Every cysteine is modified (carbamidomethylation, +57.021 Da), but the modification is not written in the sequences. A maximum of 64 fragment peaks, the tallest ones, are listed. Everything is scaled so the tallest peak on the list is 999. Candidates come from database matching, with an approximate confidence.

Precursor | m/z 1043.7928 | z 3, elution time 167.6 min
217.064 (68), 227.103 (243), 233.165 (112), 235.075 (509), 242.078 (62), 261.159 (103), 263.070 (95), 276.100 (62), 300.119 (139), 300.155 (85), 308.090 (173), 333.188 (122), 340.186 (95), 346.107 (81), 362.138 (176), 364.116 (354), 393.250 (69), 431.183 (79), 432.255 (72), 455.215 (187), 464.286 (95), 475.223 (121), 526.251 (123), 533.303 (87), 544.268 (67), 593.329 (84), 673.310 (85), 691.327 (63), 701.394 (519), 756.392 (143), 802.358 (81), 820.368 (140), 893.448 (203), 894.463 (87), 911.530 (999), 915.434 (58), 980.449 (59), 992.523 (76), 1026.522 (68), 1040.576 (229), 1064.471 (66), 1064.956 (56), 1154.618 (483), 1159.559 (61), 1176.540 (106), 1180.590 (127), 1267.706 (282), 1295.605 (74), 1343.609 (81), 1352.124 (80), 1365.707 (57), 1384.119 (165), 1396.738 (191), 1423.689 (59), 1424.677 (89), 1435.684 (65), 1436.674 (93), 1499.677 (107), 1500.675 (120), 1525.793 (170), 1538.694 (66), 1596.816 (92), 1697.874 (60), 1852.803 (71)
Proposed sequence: M[Oxidation]SEPEIDALM[Oxidation]QGQEDENGMVHYEAFVK
Confidence: 99%
Calculated mass: 3128.3413 Da
Explained intensity: 29%
Protein's organism: Danio rerio
Residues the ladder does not order: M1-S2, P4-L9, M10-Q11, G12-E14, D15-N17, G18-M19, F25-K27
Fragment ions:
217.064 b2-H2O
235.075 b2
300.119 b3-CH4SO
300.155 IDA internal
340.186 PEI internal
346.107 b3-H2O
364.116 b3
393.250 y3
455.215 PEID internal
464.286 y4
526.251 PEIDA internal
593.329 y5
756.392 y6
893.448 y7
992.523 y8
1064.471 y18^2+
1180.590 y10
1538.694 y13
1852.803 y16
Another precursor seems to contribute: IFETAEELNEPLPATVTGR (2+), giving b2 261.159, y3 333.188, y4 432.255, y5 533.303, b6 691.327, y7 701.394, b7 820.368, y9 911.530, y10 1040.576, y11 1154.618, b10 1176.540, y12 1267.706, y13 1396.738, y14 1525.793, y15 1596.816, y16 1697.874

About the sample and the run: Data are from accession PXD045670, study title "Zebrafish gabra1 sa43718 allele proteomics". The sample was prepared from Danio rerio. Recorded for this sample: material: whole brain homogenate. The digesting enzyme was trypsin. Recorded on Q Exactive.